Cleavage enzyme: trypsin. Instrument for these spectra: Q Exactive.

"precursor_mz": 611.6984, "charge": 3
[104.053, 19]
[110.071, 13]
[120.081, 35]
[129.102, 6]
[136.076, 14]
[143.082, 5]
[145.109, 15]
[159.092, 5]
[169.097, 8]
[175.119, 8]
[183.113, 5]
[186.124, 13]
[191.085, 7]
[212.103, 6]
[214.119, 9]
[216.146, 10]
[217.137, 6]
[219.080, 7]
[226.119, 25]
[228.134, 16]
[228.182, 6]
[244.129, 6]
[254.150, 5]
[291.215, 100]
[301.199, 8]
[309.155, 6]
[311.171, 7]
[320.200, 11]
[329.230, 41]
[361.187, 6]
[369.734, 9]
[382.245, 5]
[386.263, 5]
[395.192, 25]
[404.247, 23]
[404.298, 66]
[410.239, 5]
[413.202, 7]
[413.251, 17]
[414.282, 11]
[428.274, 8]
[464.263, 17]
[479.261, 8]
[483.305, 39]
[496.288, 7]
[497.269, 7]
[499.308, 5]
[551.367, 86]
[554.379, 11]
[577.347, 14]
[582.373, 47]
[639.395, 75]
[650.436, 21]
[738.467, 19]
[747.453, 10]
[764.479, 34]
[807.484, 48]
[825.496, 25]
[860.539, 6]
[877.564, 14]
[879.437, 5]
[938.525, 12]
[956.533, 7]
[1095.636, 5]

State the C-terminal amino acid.
K, that is, lysine.

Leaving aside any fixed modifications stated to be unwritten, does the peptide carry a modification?
Yes, an iTRAQ 4-plex tag on the N-terminus and an iTRAQ 4-plex tag on K15.

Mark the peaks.
y1+ +K(itraq4) = 291.22; y2+ +L = 404.30; y3+ +F = 551.37; y4+ +V = 650.44; y5+ +N = 764.48; y6+ +L = 877.56; y8+ +SM = 1095.64; b1+ +(itraq4)-A = 216.15; b2+ +L = 329.23; b4+ +PG = 483.31; b5+ +V = 582.37; b6+ +G = 639.40; b7+ +V = 738.47; b8+ +S = 825.50; b9+ +M = 956.53; y5-NH3+ = 747.45; y6-NH3+ = 860.54; y7-NH3++ = 496.29; b8-H2O+ = 807.48; b9-H2O+ = 938.53; a5+ = 554.38; int(NV-CO) = 186.12; int(SM-CO) = 191.09; int(NV) = 214.12; int(SM) = 219.08; int(GVS-H2O) = 226.12; int(LN) = 228.13; int(GVS) = 244.13; int(PGV) = 254.15; int(PGVG) = 311.17; int(NVF) = 361.19; int(PGVGV) = 410.24; int(PGVGVS) = 497.27; Imm-M = 104.05; Imm-F = 120.08; whole tag = 145.11

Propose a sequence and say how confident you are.
1. (itraq4)-ALPGVGVSMLNVFLK(itraq4) (near certain, 99%)

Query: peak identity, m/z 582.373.
The ion at m/z 582.373 is b5+, corresponding to the first 5 residues (ALPGV), charge 1+.

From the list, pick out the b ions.
b1, b2, b4, b5, b6, b7, b8 and b9.

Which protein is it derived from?
Cytochrome c oxidase subunit 6A1, mitochondrial (Cox6a1, P43024), residues 48 to 62.